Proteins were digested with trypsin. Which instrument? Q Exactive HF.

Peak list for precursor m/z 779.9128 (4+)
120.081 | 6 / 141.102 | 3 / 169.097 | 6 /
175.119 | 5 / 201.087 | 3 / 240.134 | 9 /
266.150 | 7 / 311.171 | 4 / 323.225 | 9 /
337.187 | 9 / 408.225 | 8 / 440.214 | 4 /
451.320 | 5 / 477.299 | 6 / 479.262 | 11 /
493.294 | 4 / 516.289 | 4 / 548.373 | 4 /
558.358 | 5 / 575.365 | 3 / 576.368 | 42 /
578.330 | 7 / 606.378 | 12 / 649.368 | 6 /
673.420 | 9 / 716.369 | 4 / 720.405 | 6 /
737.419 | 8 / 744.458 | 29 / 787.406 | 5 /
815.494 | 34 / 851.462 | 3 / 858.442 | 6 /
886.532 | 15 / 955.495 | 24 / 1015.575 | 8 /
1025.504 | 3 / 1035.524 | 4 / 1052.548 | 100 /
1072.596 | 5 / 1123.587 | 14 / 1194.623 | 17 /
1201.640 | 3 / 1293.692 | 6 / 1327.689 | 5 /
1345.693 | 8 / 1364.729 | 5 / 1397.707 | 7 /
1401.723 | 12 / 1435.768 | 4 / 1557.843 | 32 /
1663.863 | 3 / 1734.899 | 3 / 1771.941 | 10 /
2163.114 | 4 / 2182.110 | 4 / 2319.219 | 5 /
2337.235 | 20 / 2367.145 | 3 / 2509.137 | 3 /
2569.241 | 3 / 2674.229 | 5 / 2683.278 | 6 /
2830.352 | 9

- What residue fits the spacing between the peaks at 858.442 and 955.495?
  The interval measures 97.053 and matches proline (P), residue mass 97.053.

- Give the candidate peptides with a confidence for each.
  (tmtpro)-ATVPAAAEGEGSPPAAAAVAAPPAAAEVGGGAR 99%

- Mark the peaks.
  {"141.102": "PA-CO internal", "169.097": "PA internal", "175.119": "y1+", "201.087": "AE internal", "240.134": "PAA internal", "266.150": "PPA internal", "311.171": "PAAA internal", "337.187": "PPAA internal", "408.225": "PPAAA internal", "440.214": "PAAAE internal", "477.299": "b2+", "479.262": "PPAAAA internal", "516.289": "y6+", "548.373": "a3+", "558.358": "b3-H2O+", "576.368": "b3+", "673.420": "b4+", "716.369": "y8+", "744.458": "b5+", "787.406": "y9+", "815.494": "b6+", "858.442": "y10+", "886.532": "b7+", "955.495": "y11+", "1015.575": "b8+", "1035.524": "y12-NH3+", "1052.548": "y12+", "1072.596": "b9+", "1123.587": "y13+", "1194.623": "y14+", "1201.640": "b10+", "1293.692": "y15+", "1327.689": "b12-H2O+", "1345.693": "b12+", "1364.729": "y16+", "1435.768": "y17+", "1663.863": "b16-H2O+", "1734.899": "b17-H2O+", "1771.941": "y21+"}

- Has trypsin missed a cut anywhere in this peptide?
  Missed sites: 0.